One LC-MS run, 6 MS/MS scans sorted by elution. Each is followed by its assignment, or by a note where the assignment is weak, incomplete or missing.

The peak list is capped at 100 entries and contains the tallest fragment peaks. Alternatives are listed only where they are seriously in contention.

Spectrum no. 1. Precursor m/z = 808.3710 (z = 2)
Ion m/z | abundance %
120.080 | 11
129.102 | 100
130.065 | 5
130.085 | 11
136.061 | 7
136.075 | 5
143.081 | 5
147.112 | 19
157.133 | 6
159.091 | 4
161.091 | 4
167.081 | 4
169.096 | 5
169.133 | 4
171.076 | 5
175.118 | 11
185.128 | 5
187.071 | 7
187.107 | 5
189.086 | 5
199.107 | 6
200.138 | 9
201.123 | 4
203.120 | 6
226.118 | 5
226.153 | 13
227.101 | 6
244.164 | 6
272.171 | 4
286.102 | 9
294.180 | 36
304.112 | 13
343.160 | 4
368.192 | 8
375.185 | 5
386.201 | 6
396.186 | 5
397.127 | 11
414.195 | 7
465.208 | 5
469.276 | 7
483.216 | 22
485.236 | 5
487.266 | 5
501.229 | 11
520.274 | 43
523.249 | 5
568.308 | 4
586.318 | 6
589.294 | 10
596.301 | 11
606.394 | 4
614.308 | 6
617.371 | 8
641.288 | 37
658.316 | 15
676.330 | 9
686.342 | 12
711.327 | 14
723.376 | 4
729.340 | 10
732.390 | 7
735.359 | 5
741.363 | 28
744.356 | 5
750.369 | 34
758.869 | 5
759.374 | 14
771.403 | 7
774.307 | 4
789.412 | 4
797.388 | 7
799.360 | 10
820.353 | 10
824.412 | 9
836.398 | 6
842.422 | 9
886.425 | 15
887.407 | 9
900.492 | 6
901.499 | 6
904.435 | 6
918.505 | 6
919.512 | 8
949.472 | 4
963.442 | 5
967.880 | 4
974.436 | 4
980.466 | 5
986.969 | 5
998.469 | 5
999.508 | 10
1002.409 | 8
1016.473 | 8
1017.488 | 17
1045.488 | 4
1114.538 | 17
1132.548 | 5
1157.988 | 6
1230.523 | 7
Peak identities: 147.112 is y1 | 294.180 is y2 | 520.274 is y4 | 774.307 is y6 | 1002.409 is y8 | 1230.523 is y10 | 187.071 is b2 | 386.201 is b4 | 501.229 is b5 | 614.308 is b6 | 729.340 is b7 | 842.422 is b8 | 129.102 is y1-H2O | 130.085 is y1-NH3 | 589.294 is y5-H3PO4 | 676.330 is y6-H3PO4 | 789.412 is y7-H3PO4 | 904.435 is y8-H3PO4 | 1132.548 is y10-H3PO4 | 368.192 is b4-H2O | 483.216 is b5-H2O | 596.301 is b6-H2O | 711.327 is b7-H2O | 824.412 is b8-H2O | 998.469 is b10-H3PO4 | 586.318 is a6 | 759.374 is prec-H3PO4²⁺ | 799.360 is prec-H2O²⁺ | 120.080 is imm F
Rank 1: EGAKDIDISS(ph)PEFK (80%) or EGAKDIDIS(ph)SPEFK (10%)
Same sequence; the site is what is uncertain.
Source protein: AHNAK nucleoprotein (AHNAK, A0A5F7ZZ82)

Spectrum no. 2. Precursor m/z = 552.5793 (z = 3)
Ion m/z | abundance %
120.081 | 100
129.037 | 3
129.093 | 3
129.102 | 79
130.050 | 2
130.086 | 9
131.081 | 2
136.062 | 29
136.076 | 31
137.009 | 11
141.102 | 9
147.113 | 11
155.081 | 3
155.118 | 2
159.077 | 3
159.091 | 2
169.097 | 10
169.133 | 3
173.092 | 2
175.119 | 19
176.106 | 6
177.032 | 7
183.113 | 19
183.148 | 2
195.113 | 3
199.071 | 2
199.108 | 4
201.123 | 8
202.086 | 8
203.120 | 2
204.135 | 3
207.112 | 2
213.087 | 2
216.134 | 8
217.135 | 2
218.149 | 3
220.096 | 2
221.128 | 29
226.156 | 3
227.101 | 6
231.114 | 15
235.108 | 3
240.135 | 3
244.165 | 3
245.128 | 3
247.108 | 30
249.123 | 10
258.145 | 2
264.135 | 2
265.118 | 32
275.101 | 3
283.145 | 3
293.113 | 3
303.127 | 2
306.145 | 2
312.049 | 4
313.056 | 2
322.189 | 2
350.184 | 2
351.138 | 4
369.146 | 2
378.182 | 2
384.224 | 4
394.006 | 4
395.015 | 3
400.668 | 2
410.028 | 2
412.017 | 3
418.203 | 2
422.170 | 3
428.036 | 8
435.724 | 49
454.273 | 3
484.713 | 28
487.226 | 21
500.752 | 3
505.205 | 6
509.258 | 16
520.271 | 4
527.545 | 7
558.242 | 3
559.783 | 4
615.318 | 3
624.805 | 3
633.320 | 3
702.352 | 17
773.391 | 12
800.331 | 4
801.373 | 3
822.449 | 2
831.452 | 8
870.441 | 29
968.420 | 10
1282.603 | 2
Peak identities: 175.119 is y1 | 418.203 is y3 | 800.331 is y6 | 400.668 is y6²⁺ | 968.420 is y8 | 484.713 is y8²⁺ | 558.242 is y9²⁺ | 293.113 is b2 | 487.226 is y4-H3PO4 | 615.318 is y5-H3PO4 | 702.352 is y6-H3PO4 | 773.391 is y7-H3PO4 | 870.441 is y8-H3PO4 | 435.724 is y8-H3PO4²⁺ | 509.258 is y9-H3PO4²⁺ | 559.783 is y10-H3PO4²⁺ | 633.320 is y11-H3PO4²⁺ | 275.101 is b2-H2O | 422.170 is b3-H2O | 265.118 is a2 | 131.081 is internal AS-CO | 141.102 is internal PA-CO | 159.077 is internal AS | 169.097 is internal PA | 216.134 is internal SK | 217.135 is internal FP-CO | 221.128 is internal FT-CO | 231.114 is internal FT-H2O | 245.128 is internal FP | 249.123 is internal FT | 384.224 is internal PASK | 120.081 is imm F | 136.076 is imm Y
Rank 1: EYFTFPASKS(ph)QDR (90%)
Chemical formula: C71H103N18O26P

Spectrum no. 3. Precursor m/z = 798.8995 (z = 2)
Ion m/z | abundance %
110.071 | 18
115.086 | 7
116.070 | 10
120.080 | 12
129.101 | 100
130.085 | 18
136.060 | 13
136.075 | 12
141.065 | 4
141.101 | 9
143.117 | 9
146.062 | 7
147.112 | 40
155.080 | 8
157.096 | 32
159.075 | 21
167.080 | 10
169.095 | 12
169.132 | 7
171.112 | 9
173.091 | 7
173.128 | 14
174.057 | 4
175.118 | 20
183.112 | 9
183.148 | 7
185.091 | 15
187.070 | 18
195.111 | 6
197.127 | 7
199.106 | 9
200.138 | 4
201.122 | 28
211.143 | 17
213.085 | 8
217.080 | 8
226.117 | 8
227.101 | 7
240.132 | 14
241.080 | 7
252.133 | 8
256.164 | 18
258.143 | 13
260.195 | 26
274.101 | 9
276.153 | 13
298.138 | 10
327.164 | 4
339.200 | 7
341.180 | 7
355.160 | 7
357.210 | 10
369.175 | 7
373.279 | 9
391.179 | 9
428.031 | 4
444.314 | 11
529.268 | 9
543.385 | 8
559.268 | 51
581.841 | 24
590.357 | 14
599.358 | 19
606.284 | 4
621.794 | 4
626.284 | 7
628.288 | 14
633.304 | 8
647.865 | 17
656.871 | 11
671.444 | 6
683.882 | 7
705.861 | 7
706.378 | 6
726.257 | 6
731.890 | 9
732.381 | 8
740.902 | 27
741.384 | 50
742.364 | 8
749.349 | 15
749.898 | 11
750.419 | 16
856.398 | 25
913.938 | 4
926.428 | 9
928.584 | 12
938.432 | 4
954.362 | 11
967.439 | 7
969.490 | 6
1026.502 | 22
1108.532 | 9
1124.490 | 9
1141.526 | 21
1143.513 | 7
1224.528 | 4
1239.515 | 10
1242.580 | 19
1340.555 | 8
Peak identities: 147.112 is y1 | 260.195 is y2 | 373.279 is y3 | 444.314 is y4 | 543.385 is y5 | 671.444 is y6 | 928.584 is y8 | 705.861 is y12²⁺ | 741.384 is y13²⁺ | 187.070 is b2 | 1224.528 is b11 | 129.101 is y1-H2O | 130.085 is y1-NH3 | 599.358 is y11-H3PO4²⁺ | 656.871 is y12-H3PO4²⁺ | 732.381 is y13-H2O²⁺ | 159.075 is a2 | 274.101 is a3 | 749.898 is prec-H3PO4²⁺
Rank 1: DADS(ph)SIEKQVALLK (55%) or DADSS(ph)IEKQVALLK (45%)
Same sequence; the site is what is uncertain.

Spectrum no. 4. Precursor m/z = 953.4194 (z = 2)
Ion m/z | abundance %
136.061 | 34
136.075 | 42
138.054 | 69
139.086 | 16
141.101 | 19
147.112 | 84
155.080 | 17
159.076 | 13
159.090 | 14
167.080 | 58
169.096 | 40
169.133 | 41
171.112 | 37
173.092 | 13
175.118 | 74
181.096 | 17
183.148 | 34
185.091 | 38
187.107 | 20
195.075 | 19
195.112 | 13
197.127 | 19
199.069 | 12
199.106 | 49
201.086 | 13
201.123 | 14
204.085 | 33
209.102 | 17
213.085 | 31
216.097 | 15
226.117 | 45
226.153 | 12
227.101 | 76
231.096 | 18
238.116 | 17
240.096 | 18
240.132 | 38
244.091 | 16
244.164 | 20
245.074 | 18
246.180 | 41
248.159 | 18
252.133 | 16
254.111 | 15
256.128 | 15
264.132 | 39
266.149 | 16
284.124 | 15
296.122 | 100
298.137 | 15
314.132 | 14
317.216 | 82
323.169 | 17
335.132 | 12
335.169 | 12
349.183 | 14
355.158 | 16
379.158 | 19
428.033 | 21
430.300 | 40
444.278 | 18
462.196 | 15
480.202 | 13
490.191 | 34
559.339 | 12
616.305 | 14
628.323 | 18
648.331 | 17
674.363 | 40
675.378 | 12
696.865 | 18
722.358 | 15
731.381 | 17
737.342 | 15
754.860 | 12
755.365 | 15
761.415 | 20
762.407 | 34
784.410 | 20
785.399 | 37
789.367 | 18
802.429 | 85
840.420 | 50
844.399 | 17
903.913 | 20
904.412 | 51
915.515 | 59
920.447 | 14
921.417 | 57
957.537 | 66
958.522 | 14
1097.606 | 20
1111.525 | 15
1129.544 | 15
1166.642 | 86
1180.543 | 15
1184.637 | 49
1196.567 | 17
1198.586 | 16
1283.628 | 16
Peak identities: 147.112 is y1 | 246.180 is y2 | 317.216 is y3 | 430.300 is y4 | 559.339 is y5 | 674.363 is y6 | 802.429 is y7 | 915.515 is y8 | 754.860 is y13²⁺ | 231.096 is b2 | 784.410 is y7-H2O | 785.399 is y7-NH3 | 1097.606 is y10-H3PO4 | 1184.637 is y11-H3PO4 | 789.367 is y14-H3PO4²⁺ | 213.085 is b2-H2O | 904.412 is prec-H3PO4²⁺ | 296.122 is internal PES-H2O | 314.132 is internal PES | 755.365 is y13²⁺ M+1
Rank 1: ETS(ph)PESS(ph)LIQDEIAVK (75%) or ETS(ph)PES(ph)SLIQDEIAVK (10%)
Same sequence; the site is what is uncertain.

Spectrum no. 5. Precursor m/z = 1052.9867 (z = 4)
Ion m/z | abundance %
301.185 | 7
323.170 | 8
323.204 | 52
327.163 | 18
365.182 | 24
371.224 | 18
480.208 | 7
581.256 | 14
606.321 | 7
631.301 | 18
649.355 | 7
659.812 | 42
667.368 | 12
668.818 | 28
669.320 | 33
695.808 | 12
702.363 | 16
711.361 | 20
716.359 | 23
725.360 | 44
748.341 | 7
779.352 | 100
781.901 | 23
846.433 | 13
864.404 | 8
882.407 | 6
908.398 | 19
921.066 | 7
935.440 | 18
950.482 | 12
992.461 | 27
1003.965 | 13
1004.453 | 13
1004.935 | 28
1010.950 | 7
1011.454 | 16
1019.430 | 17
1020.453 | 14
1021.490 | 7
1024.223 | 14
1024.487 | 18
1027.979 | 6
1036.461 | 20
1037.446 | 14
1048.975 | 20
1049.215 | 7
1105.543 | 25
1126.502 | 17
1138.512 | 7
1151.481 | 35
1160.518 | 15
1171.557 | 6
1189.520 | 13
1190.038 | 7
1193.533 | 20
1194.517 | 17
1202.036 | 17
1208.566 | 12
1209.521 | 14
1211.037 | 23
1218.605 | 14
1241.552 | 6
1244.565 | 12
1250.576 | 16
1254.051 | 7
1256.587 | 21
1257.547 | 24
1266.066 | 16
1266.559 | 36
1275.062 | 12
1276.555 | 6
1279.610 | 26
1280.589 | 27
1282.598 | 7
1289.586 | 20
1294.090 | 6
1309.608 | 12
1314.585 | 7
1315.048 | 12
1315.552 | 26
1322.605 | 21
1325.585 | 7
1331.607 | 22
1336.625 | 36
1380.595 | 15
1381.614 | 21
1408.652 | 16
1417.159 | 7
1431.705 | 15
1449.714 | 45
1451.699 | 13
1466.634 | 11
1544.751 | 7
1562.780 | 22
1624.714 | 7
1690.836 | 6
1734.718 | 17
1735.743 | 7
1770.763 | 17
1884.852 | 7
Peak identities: 365.182 is y3 | 480.208 is y4 | 581.256 is y5 | 779.352 is y7 | 908.398 is y8 | 1036.461 is y9 | 1151.481 is y10 | 1770.763 is y15 | 1010.950 is y17²⁺ | 1209.521 is y20²⁺ | 1380.595 is y23²⁺ | 1331.607 is y35³⁺ | 667.368 is b6 | 950.482 is b9 | 1208.566 is b11 | 1279.610 is b12 | 1336.625 is b13 | 668.818 is b13²⁺ | 1449.714 is b14 | 725.360 is b14²⁺ | 1562.780 is b15 | 781.901 is b15²⁺ | 1690.836 is b16 | 1019.430 is y9-NH3 | 695.808 is y12-NH3²⁺ | 1160.518 is y20-H3PO4²⁺ | 1211.037 is y21-H3PO4²⁺ | 1275.062 is y22-H3PO4²⁺ | 1315.048 is y22-H2O²⁺ | 1315.552 is y22-NH3²⁺ | 327.163 is b3-H2O | 649.355 is b6-H2O | 631.301 is b12-H2O²⁺ | 659.812 is b13-H2O²⁺ | 1431.705 is b14-H2O | 716.359 is b14-H2O²⁺ | 323.204 is internal KPP | 606.321 is internal PPKPAD | 669.320 is b13²⁺ M+1 | 1011.454 is y17²⁺ M+1
Rank 1: ESKPPKPADEEAGIIQTS(ph)TEHIFSEQKDQEPTTDMSK (55%) or ESKPPKPADEEAGIIQTST(ph)EHIFSEQKDQEPTTDMSK (30%)
Same sequence; the site is what is uncertain.

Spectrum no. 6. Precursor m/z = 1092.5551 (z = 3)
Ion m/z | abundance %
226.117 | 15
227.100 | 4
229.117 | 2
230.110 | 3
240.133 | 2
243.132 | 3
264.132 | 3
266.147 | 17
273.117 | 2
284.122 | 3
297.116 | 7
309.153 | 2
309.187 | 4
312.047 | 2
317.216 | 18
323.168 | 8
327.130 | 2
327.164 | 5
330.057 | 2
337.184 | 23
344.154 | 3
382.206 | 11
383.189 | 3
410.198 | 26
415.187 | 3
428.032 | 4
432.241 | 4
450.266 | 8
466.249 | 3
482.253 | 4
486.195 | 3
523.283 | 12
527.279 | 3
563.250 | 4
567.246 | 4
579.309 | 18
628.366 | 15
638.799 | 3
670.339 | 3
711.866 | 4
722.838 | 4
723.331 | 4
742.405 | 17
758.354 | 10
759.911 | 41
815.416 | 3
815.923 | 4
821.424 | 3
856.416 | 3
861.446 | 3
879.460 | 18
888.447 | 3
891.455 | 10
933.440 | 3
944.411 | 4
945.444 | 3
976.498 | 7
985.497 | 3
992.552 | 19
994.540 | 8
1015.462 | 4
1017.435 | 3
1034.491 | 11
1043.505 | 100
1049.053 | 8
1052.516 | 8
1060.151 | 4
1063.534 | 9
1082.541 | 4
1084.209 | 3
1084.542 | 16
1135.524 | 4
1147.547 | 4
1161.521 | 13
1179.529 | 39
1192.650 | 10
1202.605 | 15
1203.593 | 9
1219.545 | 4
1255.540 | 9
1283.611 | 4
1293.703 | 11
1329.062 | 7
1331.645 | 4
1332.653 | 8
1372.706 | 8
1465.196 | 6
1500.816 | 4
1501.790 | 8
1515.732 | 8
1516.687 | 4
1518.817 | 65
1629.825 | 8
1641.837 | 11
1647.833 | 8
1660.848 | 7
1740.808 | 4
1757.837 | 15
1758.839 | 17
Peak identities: 317.216 is y3 | 432.241 is y4 | 628.366 is y6 | 742.405 is y7 | 879.460 is y8 | 992.552 is y9 | 1192.650 is y11 | 1293.703 is y12 | 1518.817 is y14 | 759.911 is y14²⁺ | 1647.833 is y15 | 1049.053 is y20²⁺ | 273.117 is b3 | 344.154 is b4 | 415.187 is b5 | 1179.529 is b12 | 638.799 is b13²⁺ | 722.838 is b15²⁺ | 758.354 is b16²⁺ | 1757.837 is b18 | 861.446 is y8-H2O | 1500.816 is y14-H2O | 1501.790 is y14-NH3 | 1629.825 is y15-H2O | 815.416 is y15-H2O²⁺ | 815.923 is y15-NH3²⁺ | 327.130 is b4-NH3 | 1161.521 is b12-H2O | 1740.808 is b18-NH3 | 230.110 is internal SAA | 240.133 is internal PAA | 266.147 is internal PPA | 309.153 is internal PQT-H2O | 327.164 is internal PQT | 337.184 is internal PPAA | 450.266 is internal PPAAL | 482.253 is internal PAALE | 527.279 is internal PQTTV | 579.309 is internal PPAALE | 1758.839 is b18 M+1
Rank 1: NSAAATS(ph)PKGTLPPAALEPQTTVIHNPVDGIK (70%) or NSAAAT(ph)SPKGTLPPAALEPQTTVIHNPVDGIK (20%) or none of these (10%)
Same sequence; the site is what is uncertain.

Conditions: Organisms in this study: Macaca mulatta and Rattus norvegicus. Heat-stable (boiled, high salt, beta-mercaptoethanol) brain lysate; DTT or TCEP reduction, iodoacetamide alkylation, trypsin digestion, C18 desalting; total or TiO2-enriched phosphopeptides; nanoAcquity C18 140 min gradient, Q Exactive Plus, top-20 DDA HCD. Experimental condition: material: dorsolateral prefrontal cortex; time: 25.3 years of age; age group: aged; extract: heat-stable fraction, TiO2 phosphopeptide enrichment. Protein digestion was performed with trypsin.